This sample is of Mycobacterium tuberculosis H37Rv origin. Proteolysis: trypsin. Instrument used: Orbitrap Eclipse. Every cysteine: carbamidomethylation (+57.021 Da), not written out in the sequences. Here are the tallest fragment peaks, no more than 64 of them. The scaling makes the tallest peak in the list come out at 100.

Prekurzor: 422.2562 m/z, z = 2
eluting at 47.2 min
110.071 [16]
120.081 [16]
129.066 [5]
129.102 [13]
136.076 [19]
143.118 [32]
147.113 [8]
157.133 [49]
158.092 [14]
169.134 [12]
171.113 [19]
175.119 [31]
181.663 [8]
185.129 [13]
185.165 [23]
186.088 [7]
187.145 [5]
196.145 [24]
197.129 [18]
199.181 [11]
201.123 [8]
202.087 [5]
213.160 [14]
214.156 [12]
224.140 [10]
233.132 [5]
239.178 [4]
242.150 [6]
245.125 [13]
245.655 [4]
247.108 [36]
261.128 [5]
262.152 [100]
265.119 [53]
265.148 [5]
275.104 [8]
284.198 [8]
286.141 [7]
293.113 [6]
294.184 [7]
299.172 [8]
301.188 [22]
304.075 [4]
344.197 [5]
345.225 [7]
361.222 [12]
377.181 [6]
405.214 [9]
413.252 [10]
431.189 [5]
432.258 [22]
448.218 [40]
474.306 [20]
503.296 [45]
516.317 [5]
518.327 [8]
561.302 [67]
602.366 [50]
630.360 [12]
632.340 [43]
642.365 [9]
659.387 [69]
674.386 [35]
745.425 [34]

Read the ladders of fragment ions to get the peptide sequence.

Given a precursor m/z of 422.2562 and a charge of 2+, the neutral mass equals 842.498 Da.

y ladder from the C-terminus, baseline water + proton = 19.018:
y1 175.119: +156.101 = R
y2 262.152: +87.033 = S
y3 361.222: +99.070 = V
y4 474.306: +113.084 = L/I
y5 602.366: +128.060 = Q
y6 659.387: +57.021 = G
Subtracting the last y ion from MH+: 184.12 = a gap, perhaps A + L/I

Series: b; read from: N-terminus; start: a proton (1.007):
b2 185.129: +184.122 = a gap, perhaps A + L/I
b3 242.150: +57.021 = G

Combined: {184.122}GQLVSR. These steps give only the mass of each gap. L = Leu or Ile.

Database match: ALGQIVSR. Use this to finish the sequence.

184.122 Da is AL, whose residues add up to 184.121.
Whole peptide: calculated 842.497 Da, measured 842.498.

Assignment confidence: 99%
Peak labels: a2 at 157.133; y1-17 at 158.092; y1 at 175.119; b2 at 185.129; a3 at 214.156; b3-18 at 224.140; b3 at 242.150; y2-17 at 245.125; y2 at 262.152; int LGQ at 299.172; y3-17 at 344.197; y3 at 361.222; precursor-18^2 at 413.252; y4 at 474.306; y5 at 602.366; y6-17 at 642.365; y6 at 659.387